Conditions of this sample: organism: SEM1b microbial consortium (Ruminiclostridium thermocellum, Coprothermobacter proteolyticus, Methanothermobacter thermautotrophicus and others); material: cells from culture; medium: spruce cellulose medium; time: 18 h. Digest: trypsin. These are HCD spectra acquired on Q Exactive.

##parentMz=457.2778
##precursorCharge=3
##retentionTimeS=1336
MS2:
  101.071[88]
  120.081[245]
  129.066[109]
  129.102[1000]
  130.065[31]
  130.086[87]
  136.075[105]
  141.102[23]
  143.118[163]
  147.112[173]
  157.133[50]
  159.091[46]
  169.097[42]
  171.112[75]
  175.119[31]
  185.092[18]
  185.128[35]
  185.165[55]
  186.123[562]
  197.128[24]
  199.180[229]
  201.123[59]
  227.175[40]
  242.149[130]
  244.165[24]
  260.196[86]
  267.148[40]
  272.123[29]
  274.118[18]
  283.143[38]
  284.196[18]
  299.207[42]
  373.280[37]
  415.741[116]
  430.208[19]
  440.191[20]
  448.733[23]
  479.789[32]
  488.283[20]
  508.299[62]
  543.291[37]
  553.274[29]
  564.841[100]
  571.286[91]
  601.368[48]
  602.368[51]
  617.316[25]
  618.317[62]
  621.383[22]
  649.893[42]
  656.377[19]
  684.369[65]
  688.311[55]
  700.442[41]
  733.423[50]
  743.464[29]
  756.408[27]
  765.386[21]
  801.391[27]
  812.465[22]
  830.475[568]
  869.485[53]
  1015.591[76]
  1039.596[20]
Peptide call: AGLIGKPSSWLIK, probability 99%
Modifications: none
Chemical formula: C65H108N16O16
Error: -1.0 ppm
Matched intensity: 55%
Bonds covered: 10 of 12
Protein's organism: Coprothermobacter proteolyticus
Matched peaks: y1 = 147.112, y2 = 260.196, y3 = 373.280, y6 = 733.423, y7 = 830.475, y7²⁺ = 415.741, y8²⁺ = 479.789, y9 = 1015.591, y9²⁺ = 508.299, y10²⁺ = 564.841, y11²⁺ = 621.383, y12²⁺ = 649.893, b2 = 129.066, b3 = 242.149, y1-H2O = 129.102, y1-NH3 = 130.086, y7-H2O = 812.465, a2 = 101.071, internal PSS = 272.123, internal GLI = 284.196, internal IGK = 299.207, internal PSSWL = 571.286, internal PSSWLI = 684.369, imm W = 159.091